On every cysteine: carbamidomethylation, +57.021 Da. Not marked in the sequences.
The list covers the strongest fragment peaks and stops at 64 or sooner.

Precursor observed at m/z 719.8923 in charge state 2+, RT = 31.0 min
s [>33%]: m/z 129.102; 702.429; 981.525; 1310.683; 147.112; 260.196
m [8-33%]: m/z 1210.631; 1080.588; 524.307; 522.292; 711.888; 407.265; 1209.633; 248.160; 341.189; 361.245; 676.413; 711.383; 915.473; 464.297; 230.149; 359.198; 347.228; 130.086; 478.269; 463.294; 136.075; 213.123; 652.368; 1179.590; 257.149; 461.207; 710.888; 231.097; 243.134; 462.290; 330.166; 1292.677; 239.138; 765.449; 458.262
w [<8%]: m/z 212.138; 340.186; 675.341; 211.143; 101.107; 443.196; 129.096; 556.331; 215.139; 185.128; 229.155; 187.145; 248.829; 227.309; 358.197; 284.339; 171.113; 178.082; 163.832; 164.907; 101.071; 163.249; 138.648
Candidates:
* KTEVSQ[+0.9840]LQYTLK - 0.95
Mods: deamidation on Q6
Molecular formula: C64H107N15O22
Intensity explained: 61%
Bond coverage: 10 of 11
Fragment annotation: 101.071 -> immonium Q | 101.107 -> a1 | 129.102 -> y1-H2O | 130.086 -> y1-NH3 | 136.075 -> immonium Y | 147.112 -> y1 | 187.145 -> int. TL-CO | 212.138 -> b2-H2O | 213.123 -> b2-NH3 | 215.139 -> int. TL | 230.149 -> b2 | 231.097 -> int. TE | 243.134 -> int. Q[+0.9840]L | 260.196 -> y2 | 330.166 -> int. TEV | 361.245 -> y3 | 458.262 -> b4 | 524.307 -> y4 | 652.368 -> y5 | 710.888 -> prec-H2O^2 | 711.383 -> prec-NH3^2 | 711.888 -> prec-NH3^2+i | 765.449 -> y6 | 915.473 -> b8 | 981.525 -> y8 | 1080.588 -> y9 | 1179.590 -> b10 | 1209.633 -> y10 | 1210.631 -> y10+i | 1292.677 -> b11 | 1310.683 -> y11

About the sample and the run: Sample source (organism): Prevotella intermedia ATCC 25611 = DSM 20706. Enzyme used for proteolysis: trypsin. The instrument used was Orbitrap Fusion Lumos.